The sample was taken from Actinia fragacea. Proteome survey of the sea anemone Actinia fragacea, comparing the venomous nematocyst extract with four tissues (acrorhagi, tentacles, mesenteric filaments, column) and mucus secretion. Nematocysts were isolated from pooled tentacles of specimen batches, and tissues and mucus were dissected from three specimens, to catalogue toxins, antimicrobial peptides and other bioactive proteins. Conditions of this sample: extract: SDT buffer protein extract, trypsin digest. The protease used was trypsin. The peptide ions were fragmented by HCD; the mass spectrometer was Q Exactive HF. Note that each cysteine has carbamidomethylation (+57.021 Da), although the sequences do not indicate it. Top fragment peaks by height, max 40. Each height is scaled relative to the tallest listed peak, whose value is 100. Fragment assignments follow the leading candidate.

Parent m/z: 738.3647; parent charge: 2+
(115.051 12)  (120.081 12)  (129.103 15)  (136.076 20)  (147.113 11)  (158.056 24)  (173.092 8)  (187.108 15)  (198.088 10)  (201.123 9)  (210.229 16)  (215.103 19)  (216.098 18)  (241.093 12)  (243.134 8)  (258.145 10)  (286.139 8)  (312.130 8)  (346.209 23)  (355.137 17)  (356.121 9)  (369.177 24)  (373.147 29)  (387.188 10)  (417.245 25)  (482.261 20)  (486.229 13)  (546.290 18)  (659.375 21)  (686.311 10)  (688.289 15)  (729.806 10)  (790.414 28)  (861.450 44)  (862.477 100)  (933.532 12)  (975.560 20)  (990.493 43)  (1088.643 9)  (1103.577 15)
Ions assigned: y1 +K 147.113, y3 +AQ 346.209, y4 +A 417.245, y5 +E 546.290, y6 +L 659.375, y7 +M 790.414, y8 +A 861.450, y9 +E 990.493, y10 +L 1103.577, b1 +(+43.01)-N 158.056, b3 +TN 373.147, b4 +L 486.229, b6 +EA 686.311, y1-H2O 129.103, y2-NH3 258.145, b2-H2O 241.093, b3-H2O 355.137, b3-NH3 356.121, internal-TN-H2O 198.088, internal-TN 216.098, internal-LE 243.134
Candidates:
  (+43.01)-NTNLEAMLEAAQK - favoured